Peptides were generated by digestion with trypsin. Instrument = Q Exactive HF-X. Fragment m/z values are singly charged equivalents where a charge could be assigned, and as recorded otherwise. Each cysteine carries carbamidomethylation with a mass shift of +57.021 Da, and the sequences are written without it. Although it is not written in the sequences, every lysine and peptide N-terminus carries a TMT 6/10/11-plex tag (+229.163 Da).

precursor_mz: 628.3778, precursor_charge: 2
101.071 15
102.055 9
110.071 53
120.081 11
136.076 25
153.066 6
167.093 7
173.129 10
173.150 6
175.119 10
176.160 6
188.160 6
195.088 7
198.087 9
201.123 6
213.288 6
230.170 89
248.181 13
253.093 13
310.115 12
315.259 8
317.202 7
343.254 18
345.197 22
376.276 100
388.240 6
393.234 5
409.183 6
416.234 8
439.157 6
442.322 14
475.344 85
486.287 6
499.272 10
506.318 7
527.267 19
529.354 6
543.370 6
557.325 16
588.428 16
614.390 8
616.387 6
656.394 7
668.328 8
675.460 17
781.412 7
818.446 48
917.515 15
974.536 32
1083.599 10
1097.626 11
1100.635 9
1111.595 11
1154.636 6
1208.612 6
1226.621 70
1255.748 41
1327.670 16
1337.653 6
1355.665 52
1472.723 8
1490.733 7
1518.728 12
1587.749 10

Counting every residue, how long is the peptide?
The peptide has 7 residues.

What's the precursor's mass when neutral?
1254.741 Da [(m/z − 1.00728) × 2].

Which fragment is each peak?
376.276 → y1 +K
475.344 → y2 +V
588.428 → y3 +L
317.202 → b1 +S
668.328 → b4 +YGM
781.412 → b5 +L
1255.748 → prec
136.076 → immonium Y
230.170 → whole tag

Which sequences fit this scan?
  SYGMLVK | very likely, 90%

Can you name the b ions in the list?
b1, b4 and b5.

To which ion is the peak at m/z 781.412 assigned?
m/z 781.412 is labelled b5, which refers to the first 5 residues (SYGML), charge 1+.